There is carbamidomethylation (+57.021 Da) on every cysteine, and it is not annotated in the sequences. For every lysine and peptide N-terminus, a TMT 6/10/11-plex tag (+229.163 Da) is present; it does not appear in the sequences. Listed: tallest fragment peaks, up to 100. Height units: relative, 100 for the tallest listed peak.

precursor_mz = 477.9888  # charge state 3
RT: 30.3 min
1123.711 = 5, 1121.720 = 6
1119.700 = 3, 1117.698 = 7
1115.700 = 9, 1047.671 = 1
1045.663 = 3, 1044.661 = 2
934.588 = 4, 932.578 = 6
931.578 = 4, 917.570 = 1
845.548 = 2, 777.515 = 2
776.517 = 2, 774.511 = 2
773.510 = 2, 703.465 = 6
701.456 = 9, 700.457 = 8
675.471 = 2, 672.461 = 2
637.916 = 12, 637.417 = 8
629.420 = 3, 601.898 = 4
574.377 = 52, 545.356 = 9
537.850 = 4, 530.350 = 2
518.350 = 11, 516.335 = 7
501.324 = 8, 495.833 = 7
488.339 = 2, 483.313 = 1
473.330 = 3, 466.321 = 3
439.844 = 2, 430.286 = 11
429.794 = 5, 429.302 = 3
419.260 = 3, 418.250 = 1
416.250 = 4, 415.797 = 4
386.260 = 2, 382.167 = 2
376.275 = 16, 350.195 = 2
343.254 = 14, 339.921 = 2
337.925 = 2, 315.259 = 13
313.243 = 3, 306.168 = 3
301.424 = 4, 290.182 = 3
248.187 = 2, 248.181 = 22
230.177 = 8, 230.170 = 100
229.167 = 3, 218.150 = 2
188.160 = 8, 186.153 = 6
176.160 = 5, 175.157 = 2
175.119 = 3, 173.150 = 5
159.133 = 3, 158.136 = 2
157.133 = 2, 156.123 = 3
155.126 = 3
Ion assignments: y1 = 376.275 | y3 = 574.377 | y4²⁺ = 466.321 | y6²⁺ = 545.356 | b1 = 343.254 | b2 = 430.286 | b3 = 501.324 | b4²⁺ = 429.794 | b3-H2O = 483.313 | a1 = 315.259 | a3 = 473.330 | int SAK = 516.335 | tag ion = 230.170
Putative peptide: ISAKPTK
How sure: 0.98
Molecular formula: C57[13C]12H121N12[15N]3O16
Theoretical neutral mass: 1430.9429 Da
Intensity explained: 49%
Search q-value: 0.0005
Residues the ladder does not order: P5-T6

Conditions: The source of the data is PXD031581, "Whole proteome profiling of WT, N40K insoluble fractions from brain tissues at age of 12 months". Sample: Mus musculus. Experimental condition: run type: fraction series; material: hippocampus; time: 12 months of age; extract: RIPA-insoluble fraction (8 M urea, 2% SDS); tmt mix: wild type and N40K transgenic; fraction: 32. The proteins were cleaved with trypsin. Spectra were acquired by HCD fragmentation; the instrument was Q Exactive HF.